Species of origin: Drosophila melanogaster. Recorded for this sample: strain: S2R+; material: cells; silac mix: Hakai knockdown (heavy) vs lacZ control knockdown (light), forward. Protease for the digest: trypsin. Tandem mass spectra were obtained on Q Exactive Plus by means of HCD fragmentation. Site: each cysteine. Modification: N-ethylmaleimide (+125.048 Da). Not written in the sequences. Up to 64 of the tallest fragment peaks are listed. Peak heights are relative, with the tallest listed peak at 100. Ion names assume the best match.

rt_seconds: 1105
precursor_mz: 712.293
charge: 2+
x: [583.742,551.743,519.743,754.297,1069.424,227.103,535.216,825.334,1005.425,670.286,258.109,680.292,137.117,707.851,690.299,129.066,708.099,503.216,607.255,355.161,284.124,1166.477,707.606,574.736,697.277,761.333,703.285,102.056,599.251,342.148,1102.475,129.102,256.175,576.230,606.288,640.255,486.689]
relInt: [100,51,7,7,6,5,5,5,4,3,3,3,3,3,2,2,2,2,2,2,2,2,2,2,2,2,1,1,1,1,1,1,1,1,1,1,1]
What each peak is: 640.26 y6, 697.28 y7 +G, 754.30 y8 +G, 825.33 y9 +A, 486.69 y10 2+ +M[Oxidation], 1069.42 y11 +P, 535.22 y11 2+, 1166.48 y12 +P, 583.74 y12 2+, 129.07 b2 +AG, 258.11 b3 +E, 355.16 b4 +P, 599.25 b6 +PM[Oxidation], 670.29 b7 +A, 1005.43 y11-CH4SO, 503.22 y11-CH4SO 2+, 1102.48 y12-CH4SO, 551.74 y12-CH4SO 2+, 606.29 b7-CH4SO, 680.29 prec-CH4SO 2+, 703.29 prec-H2O 2+, 227.10 internal EP, 284.12 internal GEP, 342.15 internal PPM[Oxidation], 102.06 imm. E
Candidate peptides:
- AGEPPM[Oxidation]AGGGMGM[Dioxidation]GR (toss-up, 45%)
- AGEPPM[Oxidation]AGGGM[Dioxidation]GMGR (toss-up, 40%)
- something unlisted (long shot, 15%)
From protein: T-complex protein 1 subunit eta (CCT7, Q9VHL2)
Position in protein: 524-538
Taxon: Drosophila melanogaster